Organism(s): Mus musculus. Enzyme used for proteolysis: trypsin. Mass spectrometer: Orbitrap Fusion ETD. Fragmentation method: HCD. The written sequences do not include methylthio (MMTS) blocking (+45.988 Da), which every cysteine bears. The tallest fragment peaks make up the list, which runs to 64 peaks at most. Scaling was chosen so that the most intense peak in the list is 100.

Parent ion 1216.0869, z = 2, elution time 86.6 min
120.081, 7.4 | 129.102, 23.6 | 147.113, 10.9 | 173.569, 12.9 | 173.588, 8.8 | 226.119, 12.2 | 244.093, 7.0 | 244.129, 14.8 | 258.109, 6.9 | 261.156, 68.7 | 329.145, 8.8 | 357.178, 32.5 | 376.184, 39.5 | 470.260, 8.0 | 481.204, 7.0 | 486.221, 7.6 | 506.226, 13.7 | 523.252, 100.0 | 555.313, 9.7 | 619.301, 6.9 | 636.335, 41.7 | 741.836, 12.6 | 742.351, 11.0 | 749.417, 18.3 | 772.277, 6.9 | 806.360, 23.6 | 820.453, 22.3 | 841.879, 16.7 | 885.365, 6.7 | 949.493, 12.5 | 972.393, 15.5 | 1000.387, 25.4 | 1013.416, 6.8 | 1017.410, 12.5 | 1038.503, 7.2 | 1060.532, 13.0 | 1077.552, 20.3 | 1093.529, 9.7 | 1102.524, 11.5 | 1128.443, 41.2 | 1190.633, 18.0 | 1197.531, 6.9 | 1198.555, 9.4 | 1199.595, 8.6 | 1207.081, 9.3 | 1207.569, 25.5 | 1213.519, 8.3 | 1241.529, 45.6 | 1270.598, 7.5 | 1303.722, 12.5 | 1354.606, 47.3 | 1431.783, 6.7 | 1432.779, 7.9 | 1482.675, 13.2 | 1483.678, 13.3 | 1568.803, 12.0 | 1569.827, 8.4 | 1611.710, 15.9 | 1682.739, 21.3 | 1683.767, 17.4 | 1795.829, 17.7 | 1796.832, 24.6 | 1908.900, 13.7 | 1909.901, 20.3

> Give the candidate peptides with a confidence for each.
IDQLECDHQLIQEALIFDNK
Est. probability: 99%

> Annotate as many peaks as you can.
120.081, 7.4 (immonium F) | 129.102, 23.6 (y1-H2O) | 147.113, 10.9 (y1) | 173.569, 12.9 (unknown) | 173.588, 8.8 (unknown) | 226.119, 12.2 (unknown) | 244.093, 7.0 (internal-DQ) | 244.129, 14.8 (y2-NH3) | 258.109, 6.9 (internal-QE) | 261.156, 68.7 (y2) | 329.145, 8.8 (internal-QEA) | 357.178, 32.5 (b3) | 376.184, 39.5 (y3) | 470.260, 8.0 (b4) | 481.204, 7.0 (unknown) | 486.221, 7.6 (internal-DQLE) | 506.226, 13.7 (y4-NH3) | 523.252, 100.0 (y4) | 555.313, 9.7 (unknown) | 619.301, 6.9 (y5-NH3) | 636.335, 41.7 (y5) | 741.836, 12.6 (b12++) | 742.351, 11.0 (unknown) | 749.417, 18.3 (y6) | 772.277, 6.9 (unknown) | 806.360, 23.6 (b13++) | 820.453, 22.3 (y7) | 841.879, 16.7 (b14++) | 885.365, 6.7 (unknown) | 949.493, 12.5 (y8) | 972.393, 15.5 (a8) | 1000.387, 25.4 (b8) | 1013.416, 6.8 (unknown) | 1017.410, 12.5 (unknown) | 1038.503, 7.2 (unknown) | 1060.532, 13.0 (y9-NH3) | 1077.552, 20.3 (y9) | 1093.529, 9.7 (y18-NH3++) | 1102.524, 11.5 (unknown) | 1128.443, 41.2 (b9) | 1190.633, 18.0 (y10) | 1197.531, 6.9 (unknown) | 1198.555, 9.4 (unknown) | 1199.595, 8.6 (unknown) | 1207.081, 9.3 (p-H2O++) | 1207.569, 25.5 (p-NH3++) | 1213.519, 8.3 (unknown) | 1241.529, 45.6 (b10) | 1270.598, 7.5 (unknown) | 1303.722, 12.5 (y11) | 1354.606, 47.3 (b11) | 1431.783, 6.7 (y12) | 1432.779, 7.9 (y12 iso1) | 1482.675, 13.2 (b12) | 1483.678, 13.3 (b12 iso1) | 1568.803, 12.0 (unknown) | 1569.827, 8.4 (unknown) | 1611.710, 15.9 (b13) | 1682.739, 21.3 (b14) | 1683.767, 17.4 (unknown) | 1795.829, 17.7 (b15) | 1796.832, 24.6 (b15 iso1) | 1908.900, 13.7 (b16) | 1909.901, 20.3 (b16 iso1)

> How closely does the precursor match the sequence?
Compared with the calculated m/z (1216.0852), the error amounts to +1.4 ppm.